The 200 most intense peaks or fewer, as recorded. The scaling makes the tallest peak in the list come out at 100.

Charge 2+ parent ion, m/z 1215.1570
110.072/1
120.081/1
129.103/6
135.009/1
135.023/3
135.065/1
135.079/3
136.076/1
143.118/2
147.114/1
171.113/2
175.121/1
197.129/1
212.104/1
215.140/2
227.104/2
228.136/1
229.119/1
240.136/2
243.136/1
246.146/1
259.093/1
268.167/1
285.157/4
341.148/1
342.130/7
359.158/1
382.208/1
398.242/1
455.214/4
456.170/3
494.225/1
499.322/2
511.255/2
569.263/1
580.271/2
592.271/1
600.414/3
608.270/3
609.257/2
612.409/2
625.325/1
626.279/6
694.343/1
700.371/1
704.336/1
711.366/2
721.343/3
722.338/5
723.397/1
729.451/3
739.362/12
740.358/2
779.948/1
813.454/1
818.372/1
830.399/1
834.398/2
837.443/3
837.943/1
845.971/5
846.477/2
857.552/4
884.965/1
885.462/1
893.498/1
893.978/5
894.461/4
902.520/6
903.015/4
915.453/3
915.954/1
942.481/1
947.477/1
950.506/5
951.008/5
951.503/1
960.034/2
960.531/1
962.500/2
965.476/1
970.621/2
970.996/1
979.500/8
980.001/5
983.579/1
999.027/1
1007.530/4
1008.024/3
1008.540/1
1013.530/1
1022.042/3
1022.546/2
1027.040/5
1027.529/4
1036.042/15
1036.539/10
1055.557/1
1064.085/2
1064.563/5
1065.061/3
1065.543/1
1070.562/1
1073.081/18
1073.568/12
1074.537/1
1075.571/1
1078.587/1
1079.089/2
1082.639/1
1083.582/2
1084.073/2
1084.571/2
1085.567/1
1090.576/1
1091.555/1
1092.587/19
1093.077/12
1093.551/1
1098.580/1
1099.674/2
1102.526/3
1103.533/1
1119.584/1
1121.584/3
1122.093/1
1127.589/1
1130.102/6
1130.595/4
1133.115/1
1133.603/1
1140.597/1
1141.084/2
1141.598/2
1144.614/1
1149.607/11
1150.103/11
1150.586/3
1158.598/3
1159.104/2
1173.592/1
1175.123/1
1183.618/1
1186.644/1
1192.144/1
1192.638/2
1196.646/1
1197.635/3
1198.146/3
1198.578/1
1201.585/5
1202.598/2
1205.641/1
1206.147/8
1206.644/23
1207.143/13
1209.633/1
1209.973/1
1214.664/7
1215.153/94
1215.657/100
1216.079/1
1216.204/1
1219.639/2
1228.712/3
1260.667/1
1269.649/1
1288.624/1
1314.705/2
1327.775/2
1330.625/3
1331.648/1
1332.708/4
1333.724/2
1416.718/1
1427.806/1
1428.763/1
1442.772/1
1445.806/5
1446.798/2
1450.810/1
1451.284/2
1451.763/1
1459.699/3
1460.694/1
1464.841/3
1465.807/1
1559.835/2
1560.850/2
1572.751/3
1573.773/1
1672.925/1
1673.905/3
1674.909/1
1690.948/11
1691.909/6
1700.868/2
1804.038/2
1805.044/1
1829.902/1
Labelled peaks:
y2 +NL 246.146
y5 +KIL 600.414
y6 +E 729.451
y7 +K 857.552
y8 +L 970.621
y9 +E 1099.674
y10 +E 1228.712
y11 +V 1327.775
y12 +H 1464.841
y14 +PE 1690.948
y14++ 845.971
y15 +L 1804.038
y15++ 902.520
y16++ +D 960.034
y18++ +PE 1073.081
y19++ +N 1130.102
y20++ +L 1186.644
b2 +GL 171.113
b3 +N 285.157
b4 +P 382.208
b5 +E 511.255
b6 +D 626.279
b7 +L 739.362
b9 +PE 965.476
b10 +H 1102.526
b11 +V 1201.585
b12 +E 1330.625
b13 +E 1459.699
b14 +L 1572.751
b15 +K 1700.868
b16 +E 1829.902
b16++ 915.453
b17++ +K 979.500
b18++ +I 1036.042
b19++ +L 1092.587
b20++ +N 1149.607
y2-H2O 228.136
y2-NH3 229.119
y9-NH3 1082.639
y14-H2O 1672.925
y14-NH3 1673.905
y15-H2O++ 893.498
y18-H2O++ 1064.085
y18-NH3++ 1064.563
y19-NH3++ 1121.584
b5-NH3 494.225
b6-H2O 608.270
b6-NH3 609.257
b7-H2O 721.343
b7-NH3 722.338
b17-NH3++ 970.996
b18-H2O++ 1027.040
b18-NH3++ 1027.529
b19-H2O++ 1083.582
b20-H2O++ 1140.597
b20-NH3++ 1141.084
a2 143.118
a7 711.366
a11 1173.592
precursor-H2O++ 1206.147
precursor-NH3++ 1206.644
precursor++ 1215.153
int(NP) 212.104
int(EL-CO) 215.140
int(PE) 227.104
int(EL) 243.136
int(EE) 259.093
int(NPE) 341.148
int(PED) 342.130
int(PEDL) 455.214
int(LKEK) 499.322
int(PEHVE) 592.271
imm H 110.072
y14++ M+1 846.477
y15++ M+1 903.015
b16++ M+1 915.954
y16++ M+1 960.531
b17++ M+1 980.001
b18++ M+1 1036.539
y18-NH3++ M+1 1065.061
b10 M+1 1103.533
y19-NH3++ M+1 1122.093
y19++ M+1 1130.595
b20++ M+1 1150.103
b11 M+1 1202.598
precursor-NH3++ M+1 1207.143
precursor++ M+1 1215.657
b13 M+1 1460.694
y14-NH3 M+1 1674.909
y15 M+1 1805.044
Possible sequences:
#1 GLNPEDLPEHVEELKEKILNL | confident, 99%
Formula: C108H177N27O36
Calculated monoisotopic mass: 2428.2850 Da
Precursor error: +6.0 ppm
Bond coverage: 19 of 20
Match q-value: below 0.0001
Source protein: Large ribosomal subunit protein uL18 (rpl18, Q6LXD4)
Protein's organism: Methanococcus maripaludis
Order taken from the database: P8-E9

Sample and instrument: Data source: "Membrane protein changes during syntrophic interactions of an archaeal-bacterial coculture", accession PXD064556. Species in the dataset: Nitratidesulfovibrio vulgaris str. Hildenborough and Methanococcus maripaludis S2. Recorded for this sample: treatment: monoculture; material: whole cells; medium: CCMA medium, anaerobic, 37 °C; time: stationary phase. Enzyme used for proteolysis: trypsin. Spectra were recorded on Orbitrap Exploris 480 using HCD fragmentation.